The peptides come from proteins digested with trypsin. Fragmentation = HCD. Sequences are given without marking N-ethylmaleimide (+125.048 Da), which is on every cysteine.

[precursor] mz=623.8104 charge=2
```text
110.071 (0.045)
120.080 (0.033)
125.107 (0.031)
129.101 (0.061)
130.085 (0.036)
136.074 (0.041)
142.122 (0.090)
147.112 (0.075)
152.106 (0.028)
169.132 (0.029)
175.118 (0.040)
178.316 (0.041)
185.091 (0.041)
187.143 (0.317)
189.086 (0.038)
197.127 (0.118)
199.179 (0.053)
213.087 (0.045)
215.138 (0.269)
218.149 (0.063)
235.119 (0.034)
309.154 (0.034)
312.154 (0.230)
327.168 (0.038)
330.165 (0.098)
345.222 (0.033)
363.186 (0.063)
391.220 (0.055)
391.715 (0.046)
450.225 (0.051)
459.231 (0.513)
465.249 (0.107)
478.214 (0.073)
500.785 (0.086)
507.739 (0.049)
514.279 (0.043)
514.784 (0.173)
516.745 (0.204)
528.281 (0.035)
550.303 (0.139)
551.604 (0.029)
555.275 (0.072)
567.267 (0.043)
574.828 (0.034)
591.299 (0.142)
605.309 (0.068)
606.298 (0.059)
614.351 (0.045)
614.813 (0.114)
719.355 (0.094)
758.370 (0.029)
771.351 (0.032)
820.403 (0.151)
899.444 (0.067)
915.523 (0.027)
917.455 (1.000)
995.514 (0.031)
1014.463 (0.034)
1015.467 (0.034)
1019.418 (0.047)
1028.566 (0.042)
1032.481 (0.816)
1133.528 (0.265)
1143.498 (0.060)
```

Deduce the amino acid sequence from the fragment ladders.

The 2+ precursor ion, m/z 623.8104, has neutral mass 1245.606 Da.

y ions read from the C-terminal end; the starting point is water plus a proton (19.018):
y1 147.112: +128.094 = K
y3 363.186: +216.074 = a gap that may be D + T, or E + S (this step gives no order)
y4 478.214: +115.028 = D
y5 591.299: +113.085 = L/I
y6 719.355: +128.056 = Q
y7 820.403: +101.048 = T
y8 917.455: +97.052 = P
y9 1032.481: +115.026 = D
y10 1133.528: +101.047 = T
From: last y ion; to: whole peptide (MH+); difference: 113.09 = L/I

b series, read from the N-terminus, beginning at a proton (1.007):
b2 215.138: +214.131 = a gap that may be L/I + T (this step gives no order)
b3 330.165: +115.027 = D

That gives LTDPTQLD[216.074 Da]K; these steps do not settle the rest. Each L may be isoleucine.

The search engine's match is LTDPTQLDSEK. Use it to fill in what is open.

216.074 = SE (calculated 216.075)
Calculated mass 1245.609 Da; observed 1245.606 Da.

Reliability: almost certain, 99%
Annotated peaks:
147.11: y1
363.19: y3
478.21: y4
591.30: y5
719.36: y6
820.40: y7
917.46: y8
459.23: y8^2+
1032.48: y9
516.75: y9^2+
1133.53: y10
567.27: y10^2+
215.14: b2
330.17: b3
129.10: y1-H2O
130.09: y1-NH3
899.44: y8-H2O
450.23: y8-H2O^2+
1014.46: y9-H2O
507.74: y9-H2O^2+
197.13: b2-H2O
312.15: b3-H2O
187.14: a2
185.09: int. DP-CO
213.09: int. DP
309.15: int. PTQ-H2O
327.17: int. PTQ
555.28: int. PTQLD
1015.47: y9-H2O M+1